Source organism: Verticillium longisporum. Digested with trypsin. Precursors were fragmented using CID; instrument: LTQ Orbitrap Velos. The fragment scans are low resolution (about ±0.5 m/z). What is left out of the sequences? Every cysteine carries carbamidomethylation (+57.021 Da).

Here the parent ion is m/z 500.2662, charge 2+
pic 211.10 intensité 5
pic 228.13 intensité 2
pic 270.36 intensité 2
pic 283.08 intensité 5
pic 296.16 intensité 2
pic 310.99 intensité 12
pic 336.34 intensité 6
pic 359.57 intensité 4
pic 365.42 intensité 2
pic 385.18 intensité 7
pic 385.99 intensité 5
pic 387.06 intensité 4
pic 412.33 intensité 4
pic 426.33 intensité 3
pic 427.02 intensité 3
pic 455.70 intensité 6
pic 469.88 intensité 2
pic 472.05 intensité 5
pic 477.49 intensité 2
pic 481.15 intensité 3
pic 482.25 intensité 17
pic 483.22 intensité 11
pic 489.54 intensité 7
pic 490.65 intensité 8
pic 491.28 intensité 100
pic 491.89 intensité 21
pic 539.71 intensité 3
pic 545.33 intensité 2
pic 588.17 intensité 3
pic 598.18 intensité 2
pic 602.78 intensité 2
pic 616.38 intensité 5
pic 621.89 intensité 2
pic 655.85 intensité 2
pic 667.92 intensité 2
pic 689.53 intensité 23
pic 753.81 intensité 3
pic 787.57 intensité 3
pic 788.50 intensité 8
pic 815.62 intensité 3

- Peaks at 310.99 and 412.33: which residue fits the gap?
  The spacing of 101.34 matches threonine (T), whose residue mass is 101.05.

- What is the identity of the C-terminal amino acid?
  R = arginine.

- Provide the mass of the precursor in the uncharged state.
  Mass (neutral) 998.518 Da, computed as (m/z − 1.00728) × 2.

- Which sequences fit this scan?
  FYTVSNIR
Conf.: secure

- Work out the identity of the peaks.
  270.36 y2-H2O, 310.99 b2, 412.33 b3, 427.02 y7++, 491.28 p-H2O++, 689.53 y6